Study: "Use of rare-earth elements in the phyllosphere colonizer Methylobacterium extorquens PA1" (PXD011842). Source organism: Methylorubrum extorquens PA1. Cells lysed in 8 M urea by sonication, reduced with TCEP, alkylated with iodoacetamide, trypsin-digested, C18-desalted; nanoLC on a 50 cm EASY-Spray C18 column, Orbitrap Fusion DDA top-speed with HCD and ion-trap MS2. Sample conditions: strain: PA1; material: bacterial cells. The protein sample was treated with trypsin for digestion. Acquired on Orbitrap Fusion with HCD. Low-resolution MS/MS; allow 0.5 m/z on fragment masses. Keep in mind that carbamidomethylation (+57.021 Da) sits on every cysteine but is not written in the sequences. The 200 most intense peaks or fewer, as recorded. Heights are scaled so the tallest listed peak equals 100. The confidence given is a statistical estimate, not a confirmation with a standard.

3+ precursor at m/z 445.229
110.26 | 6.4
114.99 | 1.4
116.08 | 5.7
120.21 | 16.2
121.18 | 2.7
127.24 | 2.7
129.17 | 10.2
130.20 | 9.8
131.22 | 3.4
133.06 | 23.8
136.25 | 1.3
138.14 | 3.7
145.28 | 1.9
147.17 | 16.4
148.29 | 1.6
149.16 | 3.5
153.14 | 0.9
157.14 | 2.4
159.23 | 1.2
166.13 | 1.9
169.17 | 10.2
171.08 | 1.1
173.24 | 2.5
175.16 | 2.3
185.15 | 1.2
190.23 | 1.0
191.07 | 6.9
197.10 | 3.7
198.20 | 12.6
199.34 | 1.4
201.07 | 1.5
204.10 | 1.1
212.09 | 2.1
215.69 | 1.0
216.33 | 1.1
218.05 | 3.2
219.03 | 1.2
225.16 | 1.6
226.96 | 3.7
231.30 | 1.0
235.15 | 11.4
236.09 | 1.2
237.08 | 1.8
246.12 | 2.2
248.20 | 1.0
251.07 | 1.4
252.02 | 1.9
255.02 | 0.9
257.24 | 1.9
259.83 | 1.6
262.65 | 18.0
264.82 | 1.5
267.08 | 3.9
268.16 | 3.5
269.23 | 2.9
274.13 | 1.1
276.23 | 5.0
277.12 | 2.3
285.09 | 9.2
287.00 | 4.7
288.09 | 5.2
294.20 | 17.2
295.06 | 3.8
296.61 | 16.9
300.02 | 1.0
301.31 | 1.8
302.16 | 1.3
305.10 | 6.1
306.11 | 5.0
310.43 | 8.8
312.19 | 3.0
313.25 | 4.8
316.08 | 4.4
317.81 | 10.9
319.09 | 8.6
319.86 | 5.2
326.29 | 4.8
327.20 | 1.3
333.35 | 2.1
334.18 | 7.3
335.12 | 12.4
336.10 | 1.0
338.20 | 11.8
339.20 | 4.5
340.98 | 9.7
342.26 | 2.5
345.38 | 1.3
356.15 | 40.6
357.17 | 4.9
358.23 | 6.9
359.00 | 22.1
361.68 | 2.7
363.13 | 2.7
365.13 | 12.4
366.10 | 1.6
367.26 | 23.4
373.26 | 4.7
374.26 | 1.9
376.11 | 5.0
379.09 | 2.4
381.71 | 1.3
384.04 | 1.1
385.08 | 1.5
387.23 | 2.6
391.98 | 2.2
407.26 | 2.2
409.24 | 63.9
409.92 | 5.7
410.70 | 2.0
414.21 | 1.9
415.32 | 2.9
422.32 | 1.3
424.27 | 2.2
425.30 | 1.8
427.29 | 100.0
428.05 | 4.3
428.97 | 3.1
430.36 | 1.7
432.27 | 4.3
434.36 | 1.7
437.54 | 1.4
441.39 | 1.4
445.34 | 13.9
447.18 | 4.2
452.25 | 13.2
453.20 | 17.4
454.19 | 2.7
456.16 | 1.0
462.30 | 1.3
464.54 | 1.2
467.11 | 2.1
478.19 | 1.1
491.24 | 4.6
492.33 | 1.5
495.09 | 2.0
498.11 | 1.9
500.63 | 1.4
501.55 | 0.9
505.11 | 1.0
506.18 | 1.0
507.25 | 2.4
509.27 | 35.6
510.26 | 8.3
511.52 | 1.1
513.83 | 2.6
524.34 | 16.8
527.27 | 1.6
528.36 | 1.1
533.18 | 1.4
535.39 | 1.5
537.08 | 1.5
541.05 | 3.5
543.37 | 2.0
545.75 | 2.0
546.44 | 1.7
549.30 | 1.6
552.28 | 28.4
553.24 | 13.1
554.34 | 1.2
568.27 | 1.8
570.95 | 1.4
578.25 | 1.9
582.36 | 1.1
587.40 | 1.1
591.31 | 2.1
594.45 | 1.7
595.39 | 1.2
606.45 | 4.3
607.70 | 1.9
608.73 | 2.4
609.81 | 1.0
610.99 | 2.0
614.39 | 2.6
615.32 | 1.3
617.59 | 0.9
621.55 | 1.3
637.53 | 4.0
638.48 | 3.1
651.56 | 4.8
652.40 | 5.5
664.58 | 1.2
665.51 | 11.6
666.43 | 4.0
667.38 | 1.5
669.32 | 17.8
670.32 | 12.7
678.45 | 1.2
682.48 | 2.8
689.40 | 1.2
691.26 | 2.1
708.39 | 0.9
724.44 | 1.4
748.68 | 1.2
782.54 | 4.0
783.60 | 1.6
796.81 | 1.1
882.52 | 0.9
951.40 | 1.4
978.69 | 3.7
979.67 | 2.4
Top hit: AFHPVLCGSAFK
Conf.: 99%
Modifications: only the fixed ones; Calculated mass: 1332.6649 Da; Intensity explained: 30%; Bond coverage: 9 of 11; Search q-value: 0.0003; Species: Methylorubrum extorquens; Measured neutral mass: 1332.665 Da; Residues the ladder does not order: A1-H3
Fragment ions: 147.17 y1, 294.20 y2, 365.13 y3, 452.25 y4, 509.27 y5, 669.32 y6, 335.12 y6++, 356.15 b3, 453.20 b4, 552.28 b5, 665.51 b6, 129.17 y1-H2O, 491.24 y5-H2O, 338.20 b3-H2O, 191.07 a2, 524.34 a5, 120.21 imm. F, 357.17 b3 isotope, 366.10 y3 isotope, 454.19 b4 isotope, 492.33 y5-H2O isotope, 510.26 y5 isotope, 553.24 b5 isotope, 666.43 b6 isotope